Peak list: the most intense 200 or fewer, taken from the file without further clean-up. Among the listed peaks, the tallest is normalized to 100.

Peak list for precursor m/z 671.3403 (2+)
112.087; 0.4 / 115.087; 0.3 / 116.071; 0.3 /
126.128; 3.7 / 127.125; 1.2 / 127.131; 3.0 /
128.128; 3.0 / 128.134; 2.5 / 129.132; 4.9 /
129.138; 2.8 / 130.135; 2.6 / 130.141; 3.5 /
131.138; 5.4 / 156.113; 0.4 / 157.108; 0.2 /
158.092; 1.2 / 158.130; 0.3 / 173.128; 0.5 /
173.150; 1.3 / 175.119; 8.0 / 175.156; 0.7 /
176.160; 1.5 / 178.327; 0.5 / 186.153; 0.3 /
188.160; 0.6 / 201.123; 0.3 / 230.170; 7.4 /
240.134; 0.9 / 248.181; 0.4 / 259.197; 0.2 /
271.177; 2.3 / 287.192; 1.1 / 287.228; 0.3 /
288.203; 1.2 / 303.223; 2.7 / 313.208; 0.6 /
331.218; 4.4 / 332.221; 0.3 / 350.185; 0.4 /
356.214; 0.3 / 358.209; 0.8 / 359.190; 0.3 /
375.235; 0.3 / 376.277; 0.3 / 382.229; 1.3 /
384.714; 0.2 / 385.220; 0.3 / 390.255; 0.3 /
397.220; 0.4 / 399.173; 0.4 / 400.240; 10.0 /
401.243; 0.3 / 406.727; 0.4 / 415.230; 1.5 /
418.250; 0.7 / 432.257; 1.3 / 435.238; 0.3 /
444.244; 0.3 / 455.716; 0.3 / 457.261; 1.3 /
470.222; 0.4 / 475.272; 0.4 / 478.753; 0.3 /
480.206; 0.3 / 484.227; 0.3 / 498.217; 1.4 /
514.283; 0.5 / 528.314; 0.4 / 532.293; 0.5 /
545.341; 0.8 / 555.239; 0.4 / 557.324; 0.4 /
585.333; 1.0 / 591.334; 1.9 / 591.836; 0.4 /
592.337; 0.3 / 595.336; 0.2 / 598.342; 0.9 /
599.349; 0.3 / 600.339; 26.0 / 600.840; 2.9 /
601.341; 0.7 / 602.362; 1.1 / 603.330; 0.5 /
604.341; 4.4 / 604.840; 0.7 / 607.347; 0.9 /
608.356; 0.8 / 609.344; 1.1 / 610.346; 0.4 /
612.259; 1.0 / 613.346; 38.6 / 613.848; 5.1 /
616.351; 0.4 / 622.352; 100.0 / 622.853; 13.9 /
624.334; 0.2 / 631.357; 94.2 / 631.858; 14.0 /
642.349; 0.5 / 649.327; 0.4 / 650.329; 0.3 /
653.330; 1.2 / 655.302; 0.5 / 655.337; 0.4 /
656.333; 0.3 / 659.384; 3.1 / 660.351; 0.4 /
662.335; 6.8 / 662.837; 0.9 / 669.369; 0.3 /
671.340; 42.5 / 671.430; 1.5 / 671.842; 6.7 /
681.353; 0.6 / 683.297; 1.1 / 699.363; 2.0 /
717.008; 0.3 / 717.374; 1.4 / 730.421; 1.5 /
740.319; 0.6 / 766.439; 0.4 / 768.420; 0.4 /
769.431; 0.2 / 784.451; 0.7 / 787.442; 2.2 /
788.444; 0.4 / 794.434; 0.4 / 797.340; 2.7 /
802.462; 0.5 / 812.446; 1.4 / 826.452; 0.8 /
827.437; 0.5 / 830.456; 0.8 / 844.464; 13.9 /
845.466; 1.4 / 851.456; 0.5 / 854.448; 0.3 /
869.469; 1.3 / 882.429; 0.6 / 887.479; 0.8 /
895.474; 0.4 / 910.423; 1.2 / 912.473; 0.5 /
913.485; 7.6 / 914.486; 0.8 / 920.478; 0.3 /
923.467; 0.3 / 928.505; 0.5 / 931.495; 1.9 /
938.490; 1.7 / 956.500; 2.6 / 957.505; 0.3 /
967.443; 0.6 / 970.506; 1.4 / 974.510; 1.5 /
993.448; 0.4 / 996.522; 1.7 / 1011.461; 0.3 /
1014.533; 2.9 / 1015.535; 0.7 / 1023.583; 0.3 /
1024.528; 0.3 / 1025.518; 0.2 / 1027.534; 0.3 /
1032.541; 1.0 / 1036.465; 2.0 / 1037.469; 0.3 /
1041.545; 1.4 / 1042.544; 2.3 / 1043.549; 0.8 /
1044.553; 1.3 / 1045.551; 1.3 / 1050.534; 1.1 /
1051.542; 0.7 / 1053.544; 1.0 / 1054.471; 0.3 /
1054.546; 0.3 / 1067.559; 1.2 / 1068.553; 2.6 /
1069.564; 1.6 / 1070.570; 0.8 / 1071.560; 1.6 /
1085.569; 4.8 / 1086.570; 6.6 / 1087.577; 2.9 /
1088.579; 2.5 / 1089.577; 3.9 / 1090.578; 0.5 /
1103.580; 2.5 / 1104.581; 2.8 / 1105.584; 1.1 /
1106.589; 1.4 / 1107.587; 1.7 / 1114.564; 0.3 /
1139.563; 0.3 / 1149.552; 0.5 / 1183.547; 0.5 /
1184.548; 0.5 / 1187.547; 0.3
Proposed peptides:
1. [TMT6plex]-TS[Phospho]GGAGGLGSLR: fairly high, 95%
Molecular formula: C49[13C]4H94N16[15N]O21P
Theoretical neutral mass: 1340.6652 Da
Precursor error: +0.6 ppm
Cleavages seen: 11 of 11
Observed mass: 1340.666 Da
What each peak is:
  175.119 y1
  288.203 y2
  375.235 y3
  432.257 y4
  545.341 y5
  602.362 y6
  659.384 y7
  730.421 y8
  787.442 y9
  844.464 y10
  1011.461 y11
  331.218 b1
  498.217 b2
  555.239 b3
  612.259 b4
  683.297 b5
  740.319 b6
  797.340 b7
  910.423 b8
  967.443 b9
  1054.471 b10
  157.108 y1-H2O
  158.092 y1-NH3
  271.177 y2-NH3
  358.209 y3-NH3
  415.230 y4-NH3
  528.314 y5-NH3
  585.333 y6-NH3
  385.220 y9-H2O²⁺
  826.452 y10-H2O
  827.437 y10-NH3
  913.485 y11-H3PO4
  993.448 y11-H2O
  400.240 b2-H3PO4
  480.206 b2-H2O
  457.261 b3-H3PO4
  514.283 b4-H3PO4
  699.363 b7-H3PO4
  812.446 b8-H3PO4
  869.469 b9-H3PO4
  956.500 b10-H3PO4
  1036.465 b10-H2O
  1149.552 b11-H2O
  303.223 a1
  470.222 a2
  655.302 a5
  882.429 a8
  622.352 precursor-H3PO4²⁺
  662.335 precursor-H2O²⁺
  671.340 precursor²⁺
  173.128 int(SL-CO)
  201.123 int(SL)
  112.087 Imm-R-NH3
  230.170 whole tag
  126.128 tag reporter
  127.125 tag reporter
  127.131 tag reporter
  128.128 tag reporter
  128.134 tag reporter
  129.132 tag reporter
  129.138 tag reporter
  130.135 tag reporter
  130.141 tag reporter
  131.138 tag reporter
  332.221 b1 13C
  401.243 b2-H3PO4 13C
  622.853 precursor-H3PO4²⁺ 13C
  662.837 precursor-H2O²⁺ 13C
  671.842 precursor²⁺ 13C
  788.444 y9 13C
  845.466 y10 13C
  914.486 y11-H3PO4 13C
  957.505 b10-H3PO4 13C
  1037.469 b10-H2O 13C

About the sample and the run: Organism of origin: Mus musculus. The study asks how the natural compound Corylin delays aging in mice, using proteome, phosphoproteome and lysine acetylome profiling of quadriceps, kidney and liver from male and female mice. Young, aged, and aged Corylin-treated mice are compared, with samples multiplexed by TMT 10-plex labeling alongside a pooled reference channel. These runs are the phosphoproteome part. The sample: strain: C57BL/6J; material: quadriceps muscle; extract: TiO2 phosphopeptide enrichment (acetyl-lysine flow-through); sex: male; mixed groups: young, aged, aged + Corylin, pooled reference. Enzymatic digestion was performed using trypsin. MS used: Orbitrap Fusion Lumos.